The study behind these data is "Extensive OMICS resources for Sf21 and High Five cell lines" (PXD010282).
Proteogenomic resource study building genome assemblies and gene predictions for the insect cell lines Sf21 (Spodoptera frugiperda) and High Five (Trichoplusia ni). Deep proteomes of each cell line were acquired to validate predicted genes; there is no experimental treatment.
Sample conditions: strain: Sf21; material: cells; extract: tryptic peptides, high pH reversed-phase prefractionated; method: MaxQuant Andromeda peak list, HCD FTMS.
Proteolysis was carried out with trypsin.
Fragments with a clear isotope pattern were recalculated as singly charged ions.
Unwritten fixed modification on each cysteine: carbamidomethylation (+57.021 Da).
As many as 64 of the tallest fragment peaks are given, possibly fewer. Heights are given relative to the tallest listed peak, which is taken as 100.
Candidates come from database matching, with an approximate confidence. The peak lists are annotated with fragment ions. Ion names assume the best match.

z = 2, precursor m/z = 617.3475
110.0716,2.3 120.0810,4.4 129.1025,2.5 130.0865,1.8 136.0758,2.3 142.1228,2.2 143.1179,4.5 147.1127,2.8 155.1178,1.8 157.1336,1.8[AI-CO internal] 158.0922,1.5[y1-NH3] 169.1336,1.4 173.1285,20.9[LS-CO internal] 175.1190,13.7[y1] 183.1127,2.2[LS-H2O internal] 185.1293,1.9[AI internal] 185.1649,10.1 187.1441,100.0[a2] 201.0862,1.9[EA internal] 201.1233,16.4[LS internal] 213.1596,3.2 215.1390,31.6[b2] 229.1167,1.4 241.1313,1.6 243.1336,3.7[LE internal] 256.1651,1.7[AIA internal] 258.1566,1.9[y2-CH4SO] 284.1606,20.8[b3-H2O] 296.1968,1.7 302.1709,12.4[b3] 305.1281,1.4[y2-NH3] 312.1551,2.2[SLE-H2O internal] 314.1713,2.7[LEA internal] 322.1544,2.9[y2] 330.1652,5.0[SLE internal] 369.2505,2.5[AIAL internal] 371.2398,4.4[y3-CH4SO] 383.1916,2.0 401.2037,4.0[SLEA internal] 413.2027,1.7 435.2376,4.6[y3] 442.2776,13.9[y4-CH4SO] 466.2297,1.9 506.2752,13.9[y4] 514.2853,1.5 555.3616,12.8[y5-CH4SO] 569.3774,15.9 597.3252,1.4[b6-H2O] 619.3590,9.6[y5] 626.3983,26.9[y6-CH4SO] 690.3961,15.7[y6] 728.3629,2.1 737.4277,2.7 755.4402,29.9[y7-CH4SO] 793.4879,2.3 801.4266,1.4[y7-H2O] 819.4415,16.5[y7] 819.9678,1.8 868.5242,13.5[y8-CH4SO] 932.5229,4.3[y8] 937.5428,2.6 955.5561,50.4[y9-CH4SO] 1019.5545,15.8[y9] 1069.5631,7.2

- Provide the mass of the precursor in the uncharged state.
  1232.680 Da, where the mass equals 2 times (m/z − 1.00728).

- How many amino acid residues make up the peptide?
  Residue count: 11.

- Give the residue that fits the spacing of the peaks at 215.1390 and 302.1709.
  It works out to 87.0319, which fits serine (S) (residue mass 87.0320).

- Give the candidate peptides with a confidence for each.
  TLSLEAIALM[Oxidation]R
Conf.: 0.99
Lower-ranked matches: none close

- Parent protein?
  protein kinase C (LOC118263990, A0A9R0CX28, Spodoptera frugiperda), residues 937 to 947 (shared; other genes: 1).

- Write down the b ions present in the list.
  b2 and b3.

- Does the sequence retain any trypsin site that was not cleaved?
  No, none.

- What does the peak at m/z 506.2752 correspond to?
  Ion: y4. m/z: 506.2752. Corresponds to the last 4 residues (ALMR), charge 1+.